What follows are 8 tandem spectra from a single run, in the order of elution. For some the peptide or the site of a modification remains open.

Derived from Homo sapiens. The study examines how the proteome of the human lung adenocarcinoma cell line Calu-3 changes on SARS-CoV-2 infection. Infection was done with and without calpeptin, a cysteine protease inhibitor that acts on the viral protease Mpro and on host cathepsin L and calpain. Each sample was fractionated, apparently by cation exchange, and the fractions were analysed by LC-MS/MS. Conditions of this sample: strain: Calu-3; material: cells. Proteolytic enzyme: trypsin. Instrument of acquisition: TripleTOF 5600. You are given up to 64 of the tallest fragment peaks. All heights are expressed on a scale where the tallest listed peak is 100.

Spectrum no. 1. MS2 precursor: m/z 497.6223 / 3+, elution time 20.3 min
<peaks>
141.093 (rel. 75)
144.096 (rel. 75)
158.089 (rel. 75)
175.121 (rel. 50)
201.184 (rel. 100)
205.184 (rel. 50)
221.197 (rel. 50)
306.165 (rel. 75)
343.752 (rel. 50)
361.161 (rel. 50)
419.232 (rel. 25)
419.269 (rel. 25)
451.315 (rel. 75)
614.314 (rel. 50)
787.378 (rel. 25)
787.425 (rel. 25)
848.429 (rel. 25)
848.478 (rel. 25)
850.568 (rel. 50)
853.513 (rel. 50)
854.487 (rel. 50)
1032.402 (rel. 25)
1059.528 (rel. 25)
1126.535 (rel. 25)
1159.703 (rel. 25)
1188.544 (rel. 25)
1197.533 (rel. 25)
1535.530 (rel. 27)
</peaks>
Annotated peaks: no assignments
Match: no reliable match
Neutral mass: 1489.845 Da

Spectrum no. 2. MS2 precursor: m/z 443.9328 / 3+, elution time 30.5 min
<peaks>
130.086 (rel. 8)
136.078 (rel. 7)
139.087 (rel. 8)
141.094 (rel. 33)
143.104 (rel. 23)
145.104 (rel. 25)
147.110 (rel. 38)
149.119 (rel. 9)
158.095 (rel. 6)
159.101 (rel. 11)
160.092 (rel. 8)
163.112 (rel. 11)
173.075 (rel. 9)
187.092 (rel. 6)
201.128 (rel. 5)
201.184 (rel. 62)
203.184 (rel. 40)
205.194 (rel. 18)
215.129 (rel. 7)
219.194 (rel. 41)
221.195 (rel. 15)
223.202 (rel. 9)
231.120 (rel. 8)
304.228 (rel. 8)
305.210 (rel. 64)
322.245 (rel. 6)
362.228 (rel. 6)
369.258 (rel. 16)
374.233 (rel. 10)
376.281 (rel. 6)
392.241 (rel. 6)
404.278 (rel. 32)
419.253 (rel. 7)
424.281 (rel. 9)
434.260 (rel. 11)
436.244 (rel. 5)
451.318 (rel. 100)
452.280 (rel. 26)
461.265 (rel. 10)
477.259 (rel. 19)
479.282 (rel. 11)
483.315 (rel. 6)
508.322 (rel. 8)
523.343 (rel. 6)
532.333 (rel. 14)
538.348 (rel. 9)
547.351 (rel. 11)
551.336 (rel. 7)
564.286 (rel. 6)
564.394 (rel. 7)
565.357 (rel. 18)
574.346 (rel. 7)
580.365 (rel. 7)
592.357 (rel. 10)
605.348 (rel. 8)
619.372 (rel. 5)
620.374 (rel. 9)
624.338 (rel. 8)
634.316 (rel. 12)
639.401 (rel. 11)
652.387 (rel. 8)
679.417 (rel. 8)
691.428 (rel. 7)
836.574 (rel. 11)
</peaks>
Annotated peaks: no assignments
Match: unknown
Neutral mass: 1328.777 Da

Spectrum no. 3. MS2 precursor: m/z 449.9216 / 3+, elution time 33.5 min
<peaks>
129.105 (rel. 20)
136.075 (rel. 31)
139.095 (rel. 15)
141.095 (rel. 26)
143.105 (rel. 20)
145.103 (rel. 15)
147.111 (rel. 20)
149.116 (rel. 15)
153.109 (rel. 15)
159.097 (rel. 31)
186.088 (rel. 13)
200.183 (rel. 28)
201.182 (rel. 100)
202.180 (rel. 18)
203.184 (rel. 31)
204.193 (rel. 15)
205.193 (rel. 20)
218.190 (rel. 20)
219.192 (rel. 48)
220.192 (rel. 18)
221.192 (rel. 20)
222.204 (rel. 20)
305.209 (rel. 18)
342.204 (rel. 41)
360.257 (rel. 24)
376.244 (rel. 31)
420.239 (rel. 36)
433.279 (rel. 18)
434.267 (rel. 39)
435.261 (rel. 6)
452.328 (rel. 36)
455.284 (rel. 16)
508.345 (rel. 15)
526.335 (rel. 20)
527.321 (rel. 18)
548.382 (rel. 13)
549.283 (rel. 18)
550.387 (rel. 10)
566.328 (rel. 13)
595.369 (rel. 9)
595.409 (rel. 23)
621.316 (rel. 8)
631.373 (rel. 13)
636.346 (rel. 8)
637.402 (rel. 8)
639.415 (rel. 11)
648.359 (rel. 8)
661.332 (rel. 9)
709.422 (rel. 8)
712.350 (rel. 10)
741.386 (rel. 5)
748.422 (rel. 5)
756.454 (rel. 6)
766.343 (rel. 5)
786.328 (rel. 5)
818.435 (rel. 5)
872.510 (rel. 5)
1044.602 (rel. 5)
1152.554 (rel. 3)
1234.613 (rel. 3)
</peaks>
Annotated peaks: no assignments
Match: unassigned
Neutral mass: 1346.743 Da

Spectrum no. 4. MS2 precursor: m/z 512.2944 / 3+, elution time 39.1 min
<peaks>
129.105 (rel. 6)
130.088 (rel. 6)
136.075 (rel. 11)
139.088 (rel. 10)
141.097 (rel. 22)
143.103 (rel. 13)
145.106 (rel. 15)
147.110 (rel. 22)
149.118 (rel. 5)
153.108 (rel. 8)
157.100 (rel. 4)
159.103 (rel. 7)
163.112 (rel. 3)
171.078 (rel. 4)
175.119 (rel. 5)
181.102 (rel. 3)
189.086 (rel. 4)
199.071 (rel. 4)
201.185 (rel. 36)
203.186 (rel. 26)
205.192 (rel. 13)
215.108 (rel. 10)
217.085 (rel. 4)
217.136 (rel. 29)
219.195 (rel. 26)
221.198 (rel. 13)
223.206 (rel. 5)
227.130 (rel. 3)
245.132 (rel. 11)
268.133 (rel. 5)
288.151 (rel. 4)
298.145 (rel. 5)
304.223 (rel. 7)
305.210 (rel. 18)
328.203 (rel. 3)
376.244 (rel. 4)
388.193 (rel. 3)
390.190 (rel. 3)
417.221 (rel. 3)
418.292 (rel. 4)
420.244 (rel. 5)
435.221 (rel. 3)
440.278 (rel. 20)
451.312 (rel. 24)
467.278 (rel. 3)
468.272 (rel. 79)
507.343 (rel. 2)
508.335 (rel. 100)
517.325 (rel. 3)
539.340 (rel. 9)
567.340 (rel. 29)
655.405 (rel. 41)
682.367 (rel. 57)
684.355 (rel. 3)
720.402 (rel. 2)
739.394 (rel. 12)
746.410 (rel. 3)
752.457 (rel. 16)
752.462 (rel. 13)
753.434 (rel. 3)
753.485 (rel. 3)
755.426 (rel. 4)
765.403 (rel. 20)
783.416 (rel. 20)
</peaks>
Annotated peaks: no assignments
Match: not identified
Neutral mass: 1533.861 Da

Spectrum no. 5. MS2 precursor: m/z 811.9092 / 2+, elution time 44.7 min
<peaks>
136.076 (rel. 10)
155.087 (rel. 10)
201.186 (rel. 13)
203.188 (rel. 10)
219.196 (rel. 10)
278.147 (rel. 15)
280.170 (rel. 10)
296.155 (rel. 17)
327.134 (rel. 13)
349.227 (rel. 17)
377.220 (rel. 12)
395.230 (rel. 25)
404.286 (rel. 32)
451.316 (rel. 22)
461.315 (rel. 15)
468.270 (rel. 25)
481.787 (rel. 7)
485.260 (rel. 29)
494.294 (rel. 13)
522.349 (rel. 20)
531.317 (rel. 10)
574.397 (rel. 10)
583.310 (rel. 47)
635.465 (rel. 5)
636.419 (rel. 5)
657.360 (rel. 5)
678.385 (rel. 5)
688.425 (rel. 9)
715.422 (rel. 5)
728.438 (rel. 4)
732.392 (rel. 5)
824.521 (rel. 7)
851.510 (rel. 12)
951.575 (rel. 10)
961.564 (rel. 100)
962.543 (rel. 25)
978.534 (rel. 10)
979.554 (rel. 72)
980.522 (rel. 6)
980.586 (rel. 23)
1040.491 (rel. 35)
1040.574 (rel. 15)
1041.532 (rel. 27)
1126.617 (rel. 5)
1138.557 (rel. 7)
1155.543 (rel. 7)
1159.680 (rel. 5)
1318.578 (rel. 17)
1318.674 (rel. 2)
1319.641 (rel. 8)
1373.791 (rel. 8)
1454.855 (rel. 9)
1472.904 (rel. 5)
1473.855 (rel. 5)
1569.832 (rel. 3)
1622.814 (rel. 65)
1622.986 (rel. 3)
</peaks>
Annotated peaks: no assignments
Match: no confident match
Neutral mass: 1621.804 Da

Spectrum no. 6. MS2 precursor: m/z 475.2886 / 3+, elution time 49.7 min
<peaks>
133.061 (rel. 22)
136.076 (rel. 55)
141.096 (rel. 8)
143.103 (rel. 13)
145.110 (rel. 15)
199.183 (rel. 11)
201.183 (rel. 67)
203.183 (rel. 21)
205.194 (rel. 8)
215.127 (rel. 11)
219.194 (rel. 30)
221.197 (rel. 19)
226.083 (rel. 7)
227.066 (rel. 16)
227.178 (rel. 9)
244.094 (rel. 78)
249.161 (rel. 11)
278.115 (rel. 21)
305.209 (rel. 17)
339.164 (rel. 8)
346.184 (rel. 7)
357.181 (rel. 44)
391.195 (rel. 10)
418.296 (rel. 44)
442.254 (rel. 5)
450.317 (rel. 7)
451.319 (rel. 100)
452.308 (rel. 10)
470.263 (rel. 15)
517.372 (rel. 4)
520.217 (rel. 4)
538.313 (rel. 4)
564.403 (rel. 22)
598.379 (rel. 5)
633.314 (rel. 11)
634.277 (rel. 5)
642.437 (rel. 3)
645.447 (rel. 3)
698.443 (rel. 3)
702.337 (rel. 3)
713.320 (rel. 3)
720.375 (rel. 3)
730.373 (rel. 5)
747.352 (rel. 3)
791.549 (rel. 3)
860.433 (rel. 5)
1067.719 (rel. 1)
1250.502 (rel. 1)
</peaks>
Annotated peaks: no assignments
Match: not identified
Neutral mass: 1422.844 Da

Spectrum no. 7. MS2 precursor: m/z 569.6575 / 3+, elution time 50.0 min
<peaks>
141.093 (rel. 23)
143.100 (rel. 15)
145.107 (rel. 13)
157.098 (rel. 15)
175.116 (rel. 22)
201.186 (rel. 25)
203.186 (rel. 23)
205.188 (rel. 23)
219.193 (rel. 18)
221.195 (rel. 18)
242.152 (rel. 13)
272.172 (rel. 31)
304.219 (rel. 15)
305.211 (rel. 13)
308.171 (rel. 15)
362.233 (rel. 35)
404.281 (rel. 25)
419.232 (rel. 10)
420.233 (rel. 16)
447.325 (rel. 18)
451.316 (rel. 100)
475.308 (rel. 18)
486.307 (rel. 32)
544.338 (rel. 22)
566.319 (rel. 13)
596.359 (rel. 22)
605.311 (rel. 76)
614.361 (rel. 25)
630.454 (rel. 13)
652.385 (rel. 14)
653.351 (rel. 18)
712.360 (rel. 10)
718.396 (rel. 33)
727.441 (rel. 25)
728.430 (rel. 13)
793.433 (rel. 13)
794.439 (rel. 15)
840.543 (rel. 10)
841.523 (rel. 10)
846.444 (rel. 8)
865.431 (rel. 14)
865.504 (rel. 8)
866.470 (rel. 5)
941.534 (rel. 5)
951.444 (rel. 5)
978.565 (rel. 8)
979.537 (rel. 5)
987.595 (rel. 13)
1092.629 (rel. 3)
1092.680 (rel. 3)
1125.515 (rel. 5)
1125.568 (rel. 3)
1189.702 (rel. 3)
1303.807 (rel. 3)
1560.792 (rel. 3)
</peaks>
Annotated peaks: no assignments
Match: unknown
Neutral mass: 1705.951 Da

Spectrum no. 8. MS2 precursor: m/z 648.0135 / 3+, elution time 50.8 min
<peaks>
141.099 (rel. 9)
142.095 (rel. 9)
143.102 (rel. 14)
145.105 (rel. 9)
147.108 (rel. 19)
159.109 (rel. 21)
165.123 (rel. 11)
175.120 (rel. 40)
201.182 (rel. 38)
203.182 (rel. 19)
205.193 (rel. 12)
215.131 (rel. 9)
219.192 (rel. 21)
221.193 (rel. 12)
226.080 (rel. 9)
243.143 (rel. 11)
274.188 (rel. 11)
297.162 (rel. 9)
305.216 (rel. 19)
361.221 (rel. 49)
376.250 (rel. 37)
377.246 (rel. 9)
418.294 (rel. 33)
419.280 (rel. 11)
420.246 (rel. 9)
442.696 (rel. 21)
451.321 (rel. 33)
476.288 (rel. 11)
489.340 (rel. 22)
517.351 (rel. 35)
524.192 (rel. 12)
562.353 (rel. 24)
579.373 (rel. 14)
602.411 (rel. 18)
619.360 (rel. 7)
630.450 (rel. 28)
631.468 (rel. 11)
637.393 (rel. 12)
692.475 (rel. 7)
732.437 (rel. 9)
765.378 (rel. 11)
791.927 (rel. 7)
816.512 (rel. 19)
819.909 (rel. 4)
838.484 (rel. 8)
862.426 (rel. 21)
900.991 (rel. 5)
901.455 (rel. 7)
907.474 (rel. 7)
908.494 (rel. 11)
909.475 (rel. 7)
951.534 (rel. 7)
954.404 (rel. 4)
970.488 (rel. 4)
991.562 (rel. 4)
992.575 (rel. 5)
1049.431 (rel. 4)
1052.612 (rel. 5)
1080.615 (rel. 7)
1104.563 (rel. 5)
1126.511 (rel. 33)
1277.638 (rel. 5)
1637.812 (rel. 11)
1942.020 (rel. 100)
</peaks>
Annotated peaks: no assignments
Match: no confident match
Neutral mass: 1941.019 Da